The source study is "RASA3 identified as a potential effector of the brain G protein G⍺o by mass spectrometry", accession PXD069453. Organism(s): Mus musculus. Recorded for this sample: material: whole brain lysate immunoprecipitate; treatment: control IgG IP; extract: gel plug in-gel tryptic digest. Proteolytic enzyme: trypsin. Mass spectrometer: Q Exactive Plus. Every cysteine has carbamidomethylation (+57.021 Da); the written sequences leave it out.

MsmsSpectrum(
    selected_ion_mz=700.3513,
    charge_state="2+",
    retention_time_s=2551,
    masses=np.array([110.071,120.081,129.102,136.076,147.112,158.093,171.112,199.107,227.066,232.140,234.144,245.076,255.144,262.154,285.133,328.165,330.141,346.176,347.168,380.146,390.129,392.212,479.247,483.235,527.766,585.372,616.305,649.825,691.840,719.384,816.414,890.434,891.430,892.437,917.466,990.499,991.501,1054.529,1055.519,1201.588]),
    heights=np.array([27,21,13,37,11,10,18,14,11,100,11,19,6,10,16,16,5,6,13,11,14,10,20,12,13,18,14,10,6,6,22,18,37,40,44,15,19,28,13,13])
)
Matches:
1. TPFHTSLHSGTSK (99%)
PTMs: none | Elemental formula: C61H94N18O20 | Error: -0.8 ppm | Backbone bonds with an ion: 10 of 12 | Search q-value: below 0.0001 | Protein match: Dematin (Dmtn, Q9WV69) | Species: Mus musculus | Measured neutral mass: 1398.688 Da | Order taken from the database: S6-L7, G10-T11
Ion assignments: 110.071 -> imm. H, 120.081 -> imm. F, 129.102 -> y1-H2O, 147.112 -> y1, 171.112 -> a2, 199.107 -> b2, 234.144 -> y2, 285.133 -> int FH, 328.165 -> b3-H2O, 346.176 -> b3, 392.212 -> y4, 479.247 -> y5, 483.235 -> b4, 527.766 -> y10^2+, 616.305 -> y6, 649.825 -> y12^2+, 691.840 -> prec-NH3^2+, 816.414 -> y8, 917.466 -> y9, 1054.529 -> y10, 1201.588 -> y11